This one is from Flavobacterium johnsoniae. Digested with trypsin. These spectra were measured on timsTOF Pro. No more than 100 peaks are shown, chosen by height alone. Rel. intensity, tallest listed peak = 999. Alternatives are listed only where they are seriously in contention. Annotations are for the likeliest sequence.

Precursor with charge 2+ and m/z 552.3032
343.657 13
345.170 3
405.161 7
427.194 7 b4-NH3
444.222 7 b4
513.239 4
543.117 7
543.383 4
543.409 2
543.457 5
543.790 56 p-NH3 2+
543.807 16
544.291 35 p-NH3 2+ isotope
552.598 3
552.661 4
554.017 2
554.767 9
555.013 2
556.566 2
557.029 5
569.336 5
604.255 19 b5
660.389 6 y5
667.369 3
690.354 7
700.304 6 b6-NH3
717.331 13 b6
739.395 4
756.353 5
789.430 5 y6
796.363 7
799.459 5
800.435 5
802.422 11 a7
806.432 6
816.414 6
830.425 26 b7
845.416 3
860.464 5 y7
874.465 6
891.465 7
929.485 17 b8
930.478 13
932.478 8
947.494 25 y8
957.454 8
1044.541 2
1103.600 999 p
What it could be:
1. RSAEC(cam)IIVR - 0.90
Matched intensity: 87%; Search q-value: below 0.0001; Precursor neutral mass: 1102.592 Da; Order not fixed by the main ion series: none